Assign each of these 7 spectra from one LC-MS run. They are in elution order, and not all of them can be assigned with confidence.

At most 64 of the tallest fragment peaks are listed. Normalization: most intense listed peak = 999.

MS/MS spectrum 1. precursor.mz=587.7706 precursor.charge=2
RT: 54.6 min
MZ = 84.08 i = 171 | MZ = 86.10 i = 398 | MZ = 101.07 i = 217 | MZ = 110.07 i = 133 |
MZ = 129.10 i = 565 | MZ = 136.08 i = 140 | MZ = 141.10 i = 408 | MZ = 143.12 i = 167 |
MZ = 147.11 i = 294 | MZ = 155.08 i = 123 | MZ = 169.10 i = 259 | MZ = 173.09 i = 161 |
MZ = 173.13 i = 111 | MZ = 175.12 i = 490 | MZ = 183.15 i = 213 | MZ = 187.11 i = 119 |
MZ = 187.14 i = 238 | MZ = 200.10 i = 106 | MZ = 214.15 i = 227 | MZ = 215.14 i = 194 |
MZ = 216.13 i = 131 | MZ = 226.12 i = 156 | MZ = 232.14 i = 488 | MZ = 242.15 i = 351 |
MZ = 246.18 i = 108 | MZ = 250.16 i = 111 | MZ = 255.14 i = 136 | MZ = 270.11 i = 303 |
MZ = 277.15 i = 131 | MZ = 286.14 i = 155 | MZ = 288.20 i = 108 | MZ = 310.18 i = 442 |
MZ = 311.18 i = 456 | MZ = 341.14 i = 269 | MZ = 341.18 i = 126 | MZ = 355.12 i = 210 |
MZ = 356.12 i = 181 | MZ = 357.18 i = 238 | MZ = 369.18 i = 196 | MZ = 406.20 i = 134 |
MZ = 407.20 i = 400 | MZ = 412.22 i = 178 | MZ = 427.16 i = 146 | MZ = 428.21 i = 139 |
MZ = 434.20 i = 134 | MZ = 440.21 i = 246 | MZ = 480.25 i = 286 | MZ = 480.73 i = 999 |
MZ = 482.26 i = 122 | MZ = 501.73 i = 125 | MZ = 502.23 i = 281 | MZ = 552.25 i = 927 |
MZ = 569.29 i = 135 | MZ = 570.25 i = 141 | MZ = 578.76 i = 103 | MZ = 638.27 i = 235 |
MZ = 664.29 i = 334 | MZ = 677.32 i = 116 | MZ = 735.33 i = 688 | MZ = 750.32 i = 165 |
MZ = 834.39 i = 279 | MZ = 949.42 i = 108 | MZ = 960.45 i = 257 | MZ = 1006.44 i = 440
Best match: APGDVATESDGR
Conf.: 99%
Ion assignments: 141.10 [a2], 169.10 [b2], 175.12 [y1], 226.12 [b3], 232.14 [y2], 270.11 [int PGD], 286.14 [int DVA], 341.14 [b4], 369.18 [int PGDV], 412.22 [a5], 434.20 [y4], 440.21 [b5], 552.25 [y11^2], 578.76 [parent-H2O^2], 664.29 [y6], 735.33 [y7], 834.39 [y8], 949.42 [y9], 1006.44 [y10]

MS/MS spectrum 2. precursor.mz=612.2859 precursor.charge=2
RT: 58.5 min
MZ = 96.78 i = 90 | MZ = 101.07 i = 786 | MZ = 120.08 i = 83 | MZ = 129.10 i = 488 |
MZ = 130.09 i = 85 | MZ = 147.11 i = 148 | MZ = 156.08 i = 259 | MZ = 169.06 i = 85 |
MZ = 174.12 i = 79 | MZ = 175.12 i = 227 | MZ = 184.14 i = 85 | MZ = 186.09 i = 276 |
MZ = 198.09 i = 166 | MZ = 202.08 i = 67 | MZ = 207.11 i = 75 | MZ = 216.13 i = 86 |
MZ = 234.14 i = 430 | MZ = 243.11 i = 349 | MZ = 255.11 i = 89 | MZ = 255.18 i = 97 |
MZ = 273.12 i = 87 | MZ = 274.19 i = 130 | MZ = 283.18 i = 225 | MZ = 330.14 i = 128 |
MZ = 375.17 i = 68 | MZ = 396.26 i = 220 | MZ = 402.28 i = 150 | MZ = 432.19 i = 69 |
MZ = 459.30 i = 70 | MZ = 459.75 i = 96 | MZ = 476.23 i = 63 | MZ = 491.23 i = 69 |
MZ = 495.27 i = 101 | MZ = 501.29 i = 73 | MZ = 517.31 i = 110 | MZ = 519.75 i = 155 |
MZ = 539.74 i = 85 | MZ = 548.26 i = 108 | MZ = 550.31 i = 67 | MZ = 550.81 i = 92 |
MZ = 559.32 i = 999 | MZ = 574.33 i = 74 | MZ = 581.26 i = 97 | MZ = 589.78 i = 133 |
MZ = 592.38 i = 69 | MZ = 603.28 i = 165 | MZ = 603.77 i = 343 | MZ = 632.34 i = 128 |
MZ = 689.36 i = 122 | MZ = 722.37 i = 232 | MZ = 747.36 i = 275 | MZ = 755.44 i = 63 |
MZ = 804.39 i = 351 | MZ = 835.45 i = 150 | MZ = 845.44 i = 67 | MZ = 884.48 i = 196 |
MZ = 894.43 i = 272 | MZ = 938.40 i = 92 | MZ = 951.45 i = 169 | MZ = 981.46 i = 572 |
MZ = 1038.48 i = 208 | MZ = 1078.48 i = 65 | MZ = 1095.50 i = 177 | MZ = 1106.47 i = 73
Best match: ANSFDDDK[+57.0215]VR
Conf.: 25%
Not ruled out: ANSFDD[+57.0215]DKVR, 10%; ANSFDDD[+57.0215]KVR, 10%; [+57.0215]-ANSFDDDKVR, 10%
Ion assignments (top candidate): 120.08 [imm(F)], 169.06 [b2-NH3], 175.12 [y1], 186.09 [b2], 255.11 [b3-H2O], 273.12 [b3], 274.19 [y2], 459.30 [y3], 476.23 [y7^2], 519.75 [y8^2], 574.33 [y4], 603.28 [parent-H2O^2], 603.77 [parent-NH3^2], 689.36 [y5], 804.39 [y6], 951.45 [y7], 1038.48 [y8]

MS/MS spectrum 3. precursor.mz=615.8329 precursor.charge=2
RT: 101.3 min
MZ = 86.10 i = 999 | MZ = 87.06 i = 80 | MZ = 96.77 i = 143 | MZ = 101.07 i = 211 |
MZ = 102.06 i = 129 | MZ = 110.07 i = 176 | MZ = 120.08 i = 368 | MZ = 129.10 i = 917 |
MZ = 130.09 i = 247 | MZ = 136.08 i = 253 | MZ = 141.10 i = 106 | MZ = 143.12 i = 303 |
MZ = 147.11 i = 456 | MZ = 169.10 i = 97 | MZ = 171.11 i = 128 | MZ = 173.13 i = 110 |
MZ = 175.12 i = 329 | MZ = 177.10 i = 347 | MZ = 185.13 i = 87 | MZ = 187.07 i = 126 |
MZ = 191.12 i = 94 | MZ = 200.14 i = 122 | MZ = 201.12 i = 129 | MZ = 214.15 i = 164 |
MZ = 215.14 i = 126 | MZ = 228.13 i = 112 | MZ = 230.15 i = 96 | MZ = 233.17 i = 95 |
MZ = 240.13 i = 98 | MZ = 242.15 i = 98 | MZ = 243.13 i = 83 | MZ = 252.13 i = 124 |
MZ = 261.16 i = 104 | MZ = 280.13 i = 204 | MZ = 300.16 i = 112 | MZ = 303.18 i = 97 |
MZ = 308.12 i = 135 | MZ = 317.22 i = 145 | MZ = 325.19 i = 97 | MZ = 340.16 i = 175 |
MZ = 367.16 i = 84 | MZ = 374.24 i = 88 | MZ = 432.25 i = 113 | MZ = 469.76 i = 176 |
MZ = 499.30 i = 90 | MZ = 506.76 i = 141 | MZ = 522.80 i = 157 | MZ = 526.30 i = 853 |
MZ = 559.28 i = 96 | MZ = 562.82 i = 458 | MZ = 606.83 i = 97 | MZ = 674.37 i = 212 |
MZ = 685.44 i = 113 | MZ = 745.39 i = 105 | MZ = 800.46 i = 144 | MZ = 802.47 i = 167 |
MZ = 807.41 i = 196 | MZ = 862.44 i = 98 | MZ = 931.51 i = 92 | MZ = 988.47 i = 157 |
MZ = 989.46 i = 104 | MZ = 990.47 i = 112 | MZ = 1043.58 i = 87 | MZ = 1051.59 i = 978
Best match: ADLEKLEN[+0.9840]GIK
Conf.: 99%
Ion assignments: 86.10 [imm(L/I)], 102.06 [imm(E)], 129.10 [y1-H2O], 130.09 [y1-NH3], 147.11 [y1], 187.07 [b2], 300.16 [b3], 317.22 [y3], 432.25 [y4], 522.80 [y9^2], 606.83 [parent-H2O^2], 674.37 [y6], 802.47 [y7], 931.51 [y8]

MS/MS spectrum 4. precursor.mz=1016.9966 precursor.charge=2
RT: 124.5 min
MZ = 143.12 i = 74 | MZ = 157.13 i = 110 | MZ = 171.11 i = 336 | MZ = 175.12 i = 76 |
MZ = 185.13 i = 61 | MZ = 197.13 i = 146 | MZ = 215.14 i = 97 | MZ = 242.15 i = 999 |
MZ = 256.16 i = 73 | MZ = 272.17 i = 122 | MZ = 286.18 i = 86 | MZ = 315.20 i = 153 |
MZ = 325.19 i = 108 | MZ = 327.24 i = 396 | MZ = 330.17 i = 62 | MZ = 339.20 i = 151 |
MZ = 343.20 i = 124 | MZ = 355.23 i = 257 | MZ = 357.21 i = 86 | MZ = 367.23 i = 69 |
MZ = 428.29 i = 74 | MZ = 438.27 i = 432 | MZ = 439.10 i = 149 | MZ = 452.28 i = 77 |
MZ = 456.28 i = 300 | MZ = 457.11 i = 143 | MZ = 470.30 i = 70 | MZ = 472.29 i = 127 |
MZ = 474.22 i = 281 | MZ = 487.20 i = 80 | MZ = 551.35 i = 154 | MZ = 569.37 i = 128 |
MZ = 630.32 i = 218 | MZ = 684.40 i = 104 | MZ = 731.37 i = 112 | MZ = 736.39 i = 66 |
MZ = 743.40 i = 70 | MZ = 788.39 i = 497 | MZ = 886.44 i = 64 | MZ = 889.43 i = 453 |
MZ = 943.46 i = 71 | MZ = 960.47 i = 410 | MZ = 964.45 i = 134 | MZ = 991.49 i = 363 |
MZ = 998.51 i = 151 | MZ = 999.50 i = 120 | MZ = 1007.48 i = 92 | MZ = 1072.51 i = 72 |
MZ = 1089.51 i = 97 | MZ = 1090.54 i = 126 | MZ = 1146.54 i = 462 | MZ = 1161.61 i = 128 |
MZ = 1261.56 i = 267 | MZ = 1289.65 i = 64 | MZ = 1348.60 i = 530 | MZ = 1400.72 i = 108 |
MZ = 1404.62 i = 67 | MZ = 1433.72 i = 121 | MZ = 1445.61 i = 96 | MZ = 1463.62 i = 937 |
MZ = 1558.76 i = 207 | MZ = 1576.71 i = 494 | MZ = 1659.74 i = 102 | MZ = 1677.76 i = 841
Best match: no peptide assigned

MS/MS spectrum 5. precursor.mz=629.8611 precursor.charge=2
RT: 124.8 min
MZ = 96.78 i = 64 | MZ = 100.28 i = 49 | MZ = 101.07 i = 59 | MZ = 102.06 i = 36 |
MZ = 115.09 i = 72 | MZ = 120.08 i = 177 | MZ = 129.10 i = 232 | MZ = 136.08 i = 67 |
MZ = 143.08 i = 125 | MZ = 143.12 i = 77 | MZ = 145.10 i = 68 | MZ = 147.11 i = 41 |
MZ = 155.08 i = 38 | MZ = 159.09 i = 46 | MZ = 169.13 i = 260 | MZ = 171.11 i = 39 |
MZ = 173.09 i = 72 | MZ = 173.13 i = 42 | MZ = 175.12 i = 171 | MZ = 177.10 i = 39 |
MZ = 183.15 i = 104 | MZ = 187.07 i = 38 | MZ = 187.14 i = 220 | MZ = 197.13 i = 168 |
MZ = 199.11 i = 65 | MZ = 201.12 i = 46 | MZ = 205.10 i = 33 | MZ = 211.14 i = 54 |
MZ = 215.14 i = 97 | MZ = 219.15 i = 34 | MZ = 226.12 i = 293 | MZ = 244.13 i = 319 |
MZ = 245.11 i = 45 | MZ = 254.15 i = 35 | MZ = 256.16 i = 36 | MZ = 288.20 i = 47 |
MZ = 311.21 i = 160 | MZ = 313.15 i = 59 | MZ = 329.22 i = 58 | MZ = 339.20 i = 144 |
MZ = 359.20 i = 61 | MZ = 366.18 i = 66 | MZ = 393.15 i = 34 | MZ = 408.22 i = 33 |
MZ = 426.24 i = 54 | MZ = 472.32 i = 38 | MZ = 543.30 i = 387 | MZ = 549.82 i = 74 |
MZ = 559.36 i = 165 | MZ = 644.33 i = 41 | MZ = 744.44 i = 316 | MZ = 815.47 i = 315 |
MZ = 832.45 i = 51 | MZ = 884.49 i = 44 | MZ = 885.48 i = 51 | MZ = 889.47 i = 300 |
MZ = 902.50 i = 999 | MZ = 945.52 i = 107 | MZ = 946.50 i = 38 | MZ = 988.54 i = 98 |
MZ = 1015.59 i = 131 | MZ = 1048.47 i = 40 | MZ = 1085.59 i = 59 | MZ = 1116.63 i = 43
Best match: AATISANASAIIR
Conf.: 99%
Ion assignments: 115.09 [a2], 143.08 [b2], 145.10 [int AT-CO], 155.08 [int AT-H2O], 173.09 [int AT], 173.13 [int IS-CO], 175.12 [y1], 187.14 [int TI-CO], 197.13 [int TI-H2O], 201.12 [int IS], 215.14 [int TI], 226.12 [b3-H2O], 244.13 [b3], 288.20 [y2], 339.20 [b4-H2O], 426.24 [b5-H2O], 472.32 [y4], 549.82 [y11-H2O^2], 559.36 [y5], 744.44 [y7], 815.47 [y8], 884.49 [y9-H2O], 885.48 [y9-NH3], 902.50 [y9], 1015.59 [y10], 1116.63 [y11]

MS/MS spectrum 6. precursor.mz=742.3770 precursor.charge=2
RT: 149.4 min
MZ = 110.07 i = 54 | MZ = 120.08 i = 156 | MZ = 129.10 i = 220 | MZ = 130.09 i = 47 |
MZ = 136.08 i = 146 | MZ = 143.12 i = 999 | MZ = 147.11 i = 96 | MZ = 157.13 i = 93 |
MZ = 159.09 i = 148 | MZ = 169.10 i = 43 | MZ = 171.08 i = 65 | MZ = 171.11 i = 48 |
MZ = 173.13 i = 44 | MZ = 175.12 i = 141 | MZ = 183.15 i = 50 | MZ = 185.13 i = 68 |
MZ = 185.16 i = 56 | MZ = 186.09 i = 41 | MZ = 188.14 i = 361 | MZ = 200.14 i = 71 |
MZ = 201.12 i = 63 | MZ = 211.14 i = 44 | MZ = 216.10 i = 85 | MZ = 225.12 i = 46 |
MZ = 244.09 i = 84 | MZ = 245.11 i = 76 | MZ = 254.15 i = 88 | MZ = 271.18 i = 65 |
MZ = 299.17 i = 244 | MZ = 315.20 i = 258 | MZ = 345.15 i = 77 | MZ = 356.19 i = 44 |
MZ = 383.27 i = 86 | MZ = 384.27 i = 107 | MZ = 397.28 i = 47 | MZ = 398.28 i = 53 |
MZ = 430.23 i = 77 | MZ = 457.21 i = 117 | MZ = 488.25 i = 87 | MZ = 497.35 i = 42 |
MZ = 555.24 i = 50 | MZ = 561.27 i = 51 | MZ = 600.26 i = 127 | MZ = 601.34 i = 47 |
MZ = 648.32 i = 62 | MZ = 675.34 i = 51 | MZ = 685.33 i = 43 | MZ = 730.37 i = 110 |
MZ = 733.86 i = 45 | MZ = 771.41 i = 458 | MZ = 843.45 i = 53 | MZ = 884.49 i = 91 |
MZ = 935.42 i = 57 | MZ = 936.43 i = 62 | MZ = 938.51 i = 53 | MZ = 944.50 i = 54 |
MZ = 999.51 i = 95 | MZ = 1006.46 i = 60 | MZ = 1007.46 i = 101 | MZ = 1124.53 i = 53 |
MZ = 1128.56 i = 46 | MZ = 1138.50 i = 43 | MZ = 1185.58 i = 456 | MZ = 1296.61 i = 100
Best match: [+57.0215]-LQGEDIPLMDPAK
Conf.: 90%
Ion assignments: 129.10 [y1-H2O], 130.09 [y1-NH3], 143.12 [a1], 147.11 [y1], 169.10 [int PA], 171.11 [b1], 183.15 [int IP-CO], 186.09 [int QG], 200.14 [y2-H2O], 201.12 [y2-NH3], 211.14 [int IP], 271.18 [a2], 299.17 [b2], 315.20 [y3], 356.19 [b3], 430.23 [y4], 457.21 [int PLMD], 561.27 [y5], 600.26 [b5], 648.32 [y12-H2O^2], 733.86 [parent-NH3^2], 771.41 [y7], 884.49 [y8], 999.51 [y9], 1128.56 [y10], 1185.58 [y11], 1296.61 [y12-NH3]

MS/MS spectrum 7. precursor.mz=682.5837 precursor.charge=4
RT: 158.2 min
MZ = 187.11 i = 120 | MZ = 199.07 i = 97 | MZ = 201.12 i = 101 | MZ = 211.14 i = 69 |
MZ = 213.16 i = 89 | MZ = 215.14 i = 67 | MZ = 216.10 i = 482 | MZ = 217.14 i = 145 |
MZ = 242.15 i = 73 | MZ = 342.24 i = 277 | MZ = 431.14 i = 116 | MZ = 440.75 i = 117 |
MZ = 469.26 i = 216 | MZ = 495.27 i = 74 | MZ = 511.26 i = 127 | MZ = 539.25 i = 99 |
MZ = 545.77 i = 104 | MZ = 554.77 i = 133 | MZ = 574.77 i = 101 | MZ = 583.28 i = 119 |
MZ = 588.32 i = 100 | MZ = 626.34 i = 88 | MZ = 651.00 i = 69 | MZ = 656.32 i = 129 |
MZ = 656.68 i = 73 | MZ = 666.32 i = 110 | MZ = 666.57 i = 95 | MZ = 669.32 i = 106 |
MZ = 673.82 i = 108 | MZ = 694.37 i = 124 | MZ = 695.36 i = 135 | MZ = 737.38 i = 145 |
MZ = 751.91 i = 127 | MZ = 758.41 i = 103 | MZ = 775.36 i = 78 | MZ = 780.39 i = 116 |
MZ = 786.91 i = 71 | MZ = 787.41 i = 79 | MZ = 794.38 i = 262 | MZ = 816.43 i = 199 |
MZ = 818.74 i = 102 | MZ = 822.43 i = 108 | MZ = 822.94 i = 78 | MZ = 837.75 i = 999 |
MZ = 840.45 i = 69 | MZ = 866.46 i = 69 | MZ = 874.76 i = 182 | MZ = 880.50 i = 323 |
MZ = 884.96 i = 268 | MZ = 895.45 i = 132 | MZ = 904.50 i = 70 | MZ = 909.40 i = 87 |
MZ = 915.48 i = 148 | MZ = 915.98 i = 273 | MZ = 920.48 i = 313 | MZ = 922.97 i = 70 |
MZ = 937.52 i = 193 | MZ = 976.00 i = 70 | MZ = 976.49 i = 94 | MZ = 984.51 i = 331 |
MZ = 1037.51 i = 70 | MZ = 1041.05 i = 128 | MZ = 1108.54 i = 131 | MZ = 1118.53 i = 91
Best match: SQGDEEIQAHELVDRDGGVFQQLR as its M+1 isotope
Conf.: 99%
Ion assignments: 199.07 [b2-NH3], 213.16 [int LV], 216.10 [b2], 242.15 [int IQ], 431.14 [int GDEE], 588.32 [y10^2], 656.68 [y17^3], 694.37 [y18^3], 695.36 [y12^2], 737.38 [y19^3], 751.91 [y13^2], 780.39 [y20^3], 816.43 [y14^2], 818.74 [y21^3], 837.75 [y22^3], 884.96 [y15^2], 904.50 [y8], 920.48 [y16^2], 976.00 [y17-NH3^2], 976.49 [y17-NH3^2 13C], 984.51 [y17^2], 1041.05 [y18^2]

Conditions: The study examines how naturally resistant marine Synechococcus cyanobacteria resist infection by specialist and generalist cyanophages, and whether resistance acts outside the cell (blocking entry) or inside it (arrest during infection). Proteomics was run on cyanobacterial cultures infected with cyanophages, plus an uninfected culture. Sample conditions: organism: Synechococcus; treatment: cyanophage infection. The proteins were cleaved with trypsin. Precursors were fragmented using HCD; instrument: Q Exactive.